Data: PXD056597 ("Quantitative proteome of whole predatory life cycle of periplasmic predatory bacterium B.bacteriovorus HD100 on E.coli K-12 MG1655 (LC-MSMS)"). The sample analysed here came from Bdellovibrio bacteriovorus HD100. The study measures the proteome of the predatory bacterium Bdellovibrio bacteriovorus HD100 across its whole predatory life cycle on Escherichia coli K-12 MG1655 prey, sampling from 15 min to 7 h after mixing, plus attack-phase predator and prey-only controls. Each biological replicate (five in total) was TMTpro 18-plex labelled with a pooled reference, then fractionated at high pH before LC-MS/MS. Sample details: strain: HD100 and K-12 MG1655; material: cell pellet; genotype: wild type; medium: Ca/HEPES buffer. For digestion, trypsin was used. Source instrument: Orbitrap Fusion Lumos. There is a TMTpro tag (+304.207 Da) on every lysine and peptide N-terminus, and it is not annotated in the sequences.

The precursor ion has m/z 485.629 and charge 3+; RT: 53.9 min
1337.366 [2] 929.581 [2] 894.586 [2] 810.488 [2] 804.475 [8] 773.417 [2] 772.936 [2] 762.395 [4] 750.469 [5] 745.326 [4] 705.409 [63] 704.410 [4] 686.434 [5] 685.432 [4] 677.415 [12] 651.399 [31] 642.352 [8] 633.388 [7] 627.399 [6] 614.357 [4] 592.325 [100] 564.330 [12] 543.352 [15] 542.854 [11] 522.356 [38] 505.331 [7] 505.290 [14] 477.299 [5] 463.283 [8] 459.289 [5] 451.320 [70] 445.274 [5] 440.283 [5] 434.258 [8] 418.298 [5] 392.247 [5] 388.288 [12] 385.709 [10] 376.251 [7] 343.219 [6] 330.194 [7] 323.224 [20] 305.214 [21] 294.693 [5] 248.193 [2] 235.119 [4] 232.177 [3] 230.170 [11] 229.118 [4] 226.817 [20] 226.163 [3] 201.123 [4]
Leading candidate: ASEIVEAK, probability 99%
Molecular formula: C52[13C]14H113N11[15N]4O20
Calculated monoisotopic mass: 1453.8637 Da
Share of listed intensity explained: 65%
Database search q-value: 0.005
Taxon: Bdellovibrio bacteriovorus
Measured neutral mass: 1453.865 Da
Order not shown by the fragments: none
Explained peaks: 451.320 is y1+, 226.163 is y1++, 522.356 is y2+, 651.399 is y3+, 750.469 is y4+, 376.251 is b1+, 463.283 is b2+, 592.325 is b3+, 705.409 is b4+, 804.475 is b5+, 505.331 is y2-NH3+, 633.388 is y3-H2O+, 445.274 is b2-H2O+, 564.330 is a3+, 677.415 is a4+, 201.123 is int. VE-CO, 229.118 is int. VE, 305.214 is tag ion